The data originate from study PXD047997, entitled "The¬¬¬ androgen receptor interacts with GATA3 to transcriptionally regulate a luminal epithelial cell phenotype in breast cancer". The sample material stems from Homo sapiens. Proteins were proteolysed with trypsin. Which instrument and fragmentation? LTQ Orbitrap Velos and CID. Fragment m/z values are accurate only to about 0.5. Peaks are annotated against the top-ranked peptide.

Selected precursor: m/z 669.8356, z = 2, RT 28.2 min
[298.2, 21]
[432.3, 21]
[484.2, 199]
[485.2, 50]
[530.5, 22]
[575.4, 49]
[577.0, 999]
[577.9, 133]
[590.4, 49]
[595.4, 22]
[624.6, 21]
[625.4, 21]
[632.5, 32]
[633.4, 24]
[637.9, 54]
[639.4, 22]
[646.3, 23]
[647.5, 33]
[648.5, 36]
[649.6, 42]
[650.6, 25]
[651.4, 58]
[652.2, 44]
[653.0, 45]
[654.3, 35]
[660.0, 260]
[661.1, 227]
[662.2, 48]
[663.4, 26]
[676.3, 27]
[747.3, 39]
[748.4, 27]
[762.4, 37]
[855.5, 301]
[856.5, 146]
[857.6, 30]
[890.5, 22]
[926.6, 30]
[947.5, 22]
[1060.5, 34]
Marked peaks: y(6) = 590.4 | y(9) = 855.5 | y(10) = 926.6 | y(12)^2+ = 577.0 | b(5) = 484.2 | b(5) 13C = 485.2 | y(9) 13C = 856.5
Peptide matches:
1. GEPEAPPASGLASR (strong)
Chemical formula: C56H91N17O21 | Calculated mass: 1337.6575 Da | Share of listed intensity explained: 53% | Cleavages seen: 4 of 13 | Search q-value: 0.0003 | Protein match: Homeobox protein Hox-C11 (HOXC11, O43248) | Protein positions: 179-192 | Taxon: Homo sapiens